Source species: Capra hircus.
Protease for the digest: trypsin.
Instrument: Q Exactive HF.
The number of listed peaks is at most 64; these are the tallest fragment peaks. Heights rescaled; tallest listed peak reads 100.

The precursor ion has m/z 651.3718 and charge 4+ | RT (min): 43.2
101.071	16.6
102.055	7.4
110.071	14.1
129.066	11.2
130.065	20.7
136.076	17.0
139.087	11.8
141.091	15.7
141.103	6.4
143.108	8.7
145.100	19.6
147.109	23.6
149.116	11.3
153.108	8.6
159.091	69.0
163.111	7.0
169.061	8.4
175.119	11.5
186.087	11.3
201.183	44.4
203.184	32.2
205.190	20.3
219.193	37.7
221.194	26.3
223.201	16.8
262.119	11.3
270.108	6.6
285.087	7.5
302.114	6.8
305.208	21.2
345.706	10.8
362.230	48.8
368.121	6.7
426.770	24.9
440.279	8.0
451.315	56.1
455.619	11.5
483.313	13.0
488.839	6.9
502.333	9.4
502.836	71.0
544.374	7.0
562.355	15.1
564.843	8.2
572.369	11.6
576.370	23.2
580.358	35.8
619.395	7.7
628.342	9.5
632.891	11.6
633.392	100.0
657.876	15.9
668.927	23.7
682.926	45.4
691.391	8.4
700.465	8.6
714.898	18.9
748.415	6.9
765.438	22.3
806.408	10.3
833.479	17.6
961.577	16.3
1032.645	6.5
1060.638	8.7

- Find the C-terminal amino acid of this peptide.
  K (lysine).

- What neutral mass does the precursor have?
  From (m/z − 1.00728) × 4 we get 2601.458 Da.

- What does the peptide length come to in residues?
  It contains 15 residues.

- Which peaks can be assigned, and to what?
  Q immonium = 101.071, E immonium = 102.055, int. AG = 129.066, W immonium = 159.091, int. GQ = 186.087, int. FN = 262.119, int. WD = 302.114, intact tag = 305.208, y3-H2O++ = 345.706, b1 = 362.230, y1 = 451.315, b4++ = 502.836, a3 = 544.374, b3 = 572.369, b5++ = 576.370, y2 = 580.358, b6++ = 633.392, b7++ = 682.926, y3-NH3 = 691.391, y4-NH3 = 748.415, y4 = 765.438, b9++ = 833.479

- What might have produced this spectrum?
  (+304.21)-GPIK(+304.21)FNVWDTAGQEK(+304.21) (prob. 0.99)

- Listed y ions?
  y1, y2 and y4.

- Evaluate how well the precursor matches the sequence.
  Expected m/z 651.3744; deviation -3.9 ppm.

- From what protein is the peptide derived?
  GTP-binding nuclear protein Ran (LOC108637516, A0A452DT65), residues 57 to 71; number of other genes with the same peptide: 1.

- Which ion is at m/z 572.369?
  m/z: 572.369 | Ion: b3 | Description: the first 3 residues (GPI), charge 1+